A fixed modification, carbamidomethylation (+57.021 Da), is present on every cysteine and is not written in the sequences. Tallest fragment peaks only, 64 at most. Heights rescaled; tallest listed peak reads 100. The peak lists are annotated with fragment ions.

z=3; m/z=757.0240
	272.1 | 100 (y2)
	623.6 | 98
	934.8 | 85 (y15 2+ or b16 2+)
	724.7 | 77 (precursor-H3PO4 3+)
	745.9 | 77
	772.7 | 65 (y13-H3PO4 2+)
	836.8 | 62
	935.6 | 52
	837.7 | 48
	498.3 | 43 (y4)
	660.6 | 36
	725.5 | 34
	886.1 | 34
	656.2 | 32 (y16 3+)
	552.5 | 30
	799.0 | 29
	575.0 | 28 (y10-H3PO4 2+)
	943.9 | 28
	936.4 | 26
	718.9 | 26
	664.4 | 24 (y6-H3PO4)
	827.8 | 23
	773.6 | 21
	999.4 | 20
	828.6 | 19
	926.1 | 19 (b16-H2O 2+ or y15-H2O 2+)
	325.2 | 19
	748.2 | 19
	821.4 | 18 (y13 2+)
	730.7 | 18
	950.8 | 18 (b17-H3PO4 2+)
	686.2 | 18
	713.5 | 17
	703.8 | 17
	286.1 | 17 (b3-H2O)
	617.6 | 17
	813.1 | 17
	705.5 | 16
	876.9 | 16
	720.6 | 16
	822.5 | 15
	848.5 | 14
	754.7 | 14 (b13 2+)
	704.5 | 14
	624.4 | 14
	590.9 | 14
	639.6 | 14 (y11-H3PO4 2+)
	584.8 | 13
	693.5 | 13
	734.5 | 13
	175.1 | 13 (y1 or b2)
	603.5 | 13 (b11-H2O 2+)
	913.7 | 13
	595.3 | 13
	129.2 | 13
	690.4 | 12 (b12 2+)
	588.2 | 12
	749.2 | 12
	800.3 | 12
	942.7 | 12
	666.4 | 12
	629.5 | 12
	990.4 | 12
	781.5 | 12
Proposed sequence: SSEPVQHEESIRKPS(ph)PEPR
How sure: 98%
PTMs: phosphorylation on S15; Calculated mass: 2268.0536 Da; Mass error: -1.5 ppm; Bonds covered: 6 of 18; Precursor neutral mass: 2268.050 Da; Order not fixed by the main ion series: S1-E3, P4-Q6, H7-R12, P14-S15, P16-E17, P18-R19

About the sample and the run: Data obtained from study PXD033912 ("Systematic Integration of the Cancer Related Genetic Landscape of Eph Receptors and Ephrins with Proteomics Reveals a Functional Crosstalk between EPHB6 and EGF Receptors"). Sample organism: Homo sapiens. Recorded for this sample: strain: HEK293 Flp-In T-REx; material: cells; extract: streptavidin pulldown (BioID). Measured on Orbitrap Fusion. Fragment tolerance: 0.5 m/z.